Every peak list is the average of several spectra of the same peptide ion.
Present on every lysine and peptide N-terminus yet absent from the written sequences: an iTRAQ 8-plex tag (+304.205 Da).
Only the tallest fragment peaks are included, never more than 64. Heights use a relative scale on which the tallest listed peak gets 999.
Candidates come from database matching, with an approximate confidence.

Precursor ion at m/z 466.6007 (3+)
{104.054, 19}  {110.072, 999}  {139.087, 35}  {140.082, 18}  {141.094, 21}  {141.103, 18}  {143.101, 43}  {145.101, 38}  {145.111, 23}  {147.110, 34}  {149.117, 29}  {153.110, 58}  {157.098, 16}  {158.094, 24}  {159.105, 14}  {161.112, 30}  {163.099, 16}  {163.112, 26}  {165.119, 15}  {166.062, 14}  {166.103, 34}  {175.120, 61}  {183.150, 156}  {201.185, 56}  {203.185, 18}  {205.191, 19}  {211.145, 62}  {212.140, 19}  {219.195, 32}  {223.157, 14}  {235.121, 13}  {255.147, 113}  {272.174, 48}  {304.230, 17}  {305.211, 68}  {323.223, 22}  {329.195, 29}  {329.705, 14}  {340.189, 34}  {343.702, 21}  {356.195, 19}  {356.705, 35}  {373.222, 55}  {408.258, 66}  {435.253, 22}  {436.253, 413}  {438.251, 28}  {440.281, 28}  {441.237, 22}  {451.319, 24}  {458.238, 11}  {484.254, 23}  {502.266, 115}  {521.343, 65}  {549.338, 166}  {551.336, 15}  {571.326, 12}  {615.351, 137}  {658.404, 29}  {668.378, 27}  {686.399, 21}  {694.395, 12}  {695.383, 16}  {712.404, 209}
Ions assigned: 175.120 y1 | 272.174 y2 | 373.222 y3 | 502.266 y4 | 615.351 y5 | 712.404 y6 | 356.705 y6²⁺ | 436.253 b1 | 549.338 b2 | 686.399 b3 | 343.702 b3²⁺ | 158.094 y1-NH3 | 255.147 y2-NH3 | 356.195 y3-NH3 | 484.254 y4-H2O | 694.395 y6-H2O | 695.383 y6-NH3 | 408.258 a1 | 521.343 a2 | 658.404 a3 | 183.150 int(PL-CO) | 211.145 int(PL) | 235.121 int(HP) | 340.189 int(PLE) | 441.237 int(PLET) | 104.054 imm. M | 110.072 imm. H | 305.211 intact tag
First choice: MLHPLETPR 99%
PTMs: only the fixed ones | Theoretical neutral mass: 1396.7804 Da | Intensity explained: 77% | Bond coverage: 8 of 8 | Protein: Pyruvate dehydrogenase E1 component (aceE, P0AFG8) | Location: 777-785 | Taxon: Escherichia coli

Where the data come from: The biological source of the sample is Escherichia coli. Peptide fragmentation: HCD.